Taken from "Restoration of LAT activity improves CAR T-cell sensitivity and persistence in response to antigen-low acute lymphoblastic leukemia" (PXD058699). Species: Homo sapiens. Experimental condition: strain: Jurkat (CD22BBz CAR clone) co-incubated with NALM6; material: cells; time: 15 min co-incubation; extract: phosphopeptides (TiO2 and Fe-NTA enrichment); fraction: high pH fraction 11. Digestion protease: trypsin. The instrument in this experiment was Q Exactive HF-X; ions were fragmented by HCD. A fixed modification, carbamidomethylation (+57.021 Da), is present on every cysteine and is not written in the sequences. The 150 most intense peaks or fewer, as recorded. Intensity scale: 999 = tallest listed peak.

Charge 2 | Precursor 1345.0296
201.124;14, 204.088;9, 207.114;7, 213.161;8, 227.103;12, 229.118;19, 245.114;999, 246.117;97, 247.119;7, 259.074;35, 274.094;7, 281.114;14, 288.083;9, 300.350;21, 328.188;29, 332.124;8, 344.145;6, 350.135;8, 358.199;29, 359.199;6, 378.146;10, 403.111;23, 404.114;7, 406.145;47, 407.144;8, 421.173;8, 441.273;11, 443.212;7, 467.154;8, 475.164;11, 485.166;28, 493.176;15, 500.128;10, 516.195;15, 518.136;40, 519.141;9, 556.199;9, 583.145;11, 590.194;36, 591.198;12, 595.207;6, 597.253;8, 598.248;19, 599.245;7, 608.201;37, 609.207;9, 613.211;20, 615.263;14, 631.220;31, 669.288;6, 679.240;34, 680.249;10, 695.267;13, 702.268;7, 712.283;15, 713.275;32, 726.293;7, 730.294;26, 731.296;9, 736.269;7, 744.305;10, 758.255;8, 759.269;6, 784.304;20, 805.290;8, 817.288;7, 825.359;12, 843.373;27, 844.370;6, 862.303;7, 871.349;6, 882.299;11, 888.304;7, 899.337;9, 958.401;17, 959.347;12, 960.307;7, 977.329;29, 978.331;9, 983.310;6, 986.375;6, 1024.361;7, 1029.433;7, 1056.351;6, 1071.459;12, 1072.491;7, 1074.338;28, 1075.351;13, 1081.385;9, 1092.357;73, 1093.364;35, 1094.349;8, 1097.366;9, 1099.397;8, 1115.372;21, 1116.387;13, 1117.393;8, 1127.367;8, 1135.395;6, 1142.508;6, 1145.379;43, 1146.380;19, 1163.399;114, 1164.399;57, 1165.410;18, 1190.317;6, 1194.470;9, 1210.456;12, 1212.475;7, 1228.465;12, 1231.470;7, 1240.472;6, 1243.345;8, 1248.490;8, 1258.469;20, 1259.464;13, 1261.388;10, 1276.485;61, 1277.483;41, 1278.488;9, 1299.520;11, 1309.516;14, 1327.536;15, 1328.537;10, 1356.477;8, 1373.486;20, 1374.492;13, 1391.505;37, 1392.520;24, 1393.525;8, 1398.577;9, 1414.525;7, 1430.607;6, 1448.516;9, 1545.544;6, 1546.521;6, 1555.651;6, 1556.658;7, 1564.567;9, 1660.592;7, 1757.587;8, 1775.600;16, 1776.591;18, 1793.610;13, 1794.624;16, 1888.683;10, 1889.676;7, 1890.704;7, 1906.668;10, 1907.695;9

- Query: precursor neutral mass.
  Subtract 1.00728 from the m/z and multiply the result by 2: 2688.045 Da.

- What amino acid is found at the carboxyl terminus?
  E, that is, glutamate.

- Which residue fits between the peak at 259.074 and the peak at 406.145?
  That is a gap of 147.071, so it matches phenylalanine (F) (residue mass 147.068).

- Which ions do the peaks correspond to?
  y2 +PE 245.114, y3 +I 358.199, b2 +(pyro)-QM(ox) 259.074, b3 +F 406.145, b4 +S 493.176, b5 +D 608.201, b6 +A 679.240, b7 +G 736.269, b12 1261.388, b15 +LDG 1546.521, y2-H2O 227.103, b4-H2O 475.164, b5-H2O 590.194, b8-H3PO4 805.290, b9-H3PO4 862.303, b10-H3PO4 977.329, b11-H3PO4 1092.357, b12-H3PO4 1163.399, b13-H3PO4 1276.485, b14-H3PO4 1391.505, b15-H3PO4 1448.516, b18-H3PO4 1793.610, a3 378.146, int(LD-CO) 201.124, int(LV) 213.161, int(LD) 229.118, int(GDD) 288.083, int(DLV) 328.188, int(FSD-H2O) 332.124, int(DDL) 344.145, int(FSD) 350.135, int(DGDD) 403.111, int(FSDA) 421.173, int(DLVI) 441.273, int(DDLV) 443.212, y2 M+1 246.117, y2 M+2 247.119, y3 M+1 359.199, int(DGDD) M+1 404.114, b3 M+1 407.144, b5-H2O M+1 591.198, b5 M+1 609.207, b6 M+1 680.249, b10-H3PO4 M+1 978.331, b11-H3PO4 M+1 1093.364, b12-H3PO4 M+1 1164.399, b12-H3PO4 M+2 1165.410, b13-H3PO4 M+1 1277.483, b13-H3PO4 M+2 1278.488, b18-H3PO4 M+1 1794.624

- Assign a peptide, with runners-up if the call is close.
  1. (pyro)-QM(ox)FSDAGS(ph)GDDALDGDDDLVIDIPE (prob. 99%)

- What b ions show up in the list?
  b2, b3, b4, b5, b6, b7, b12 and b15.

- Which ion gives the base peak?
  m/z 245.114, ion y2, the last 2 residues (PE), charge 1+.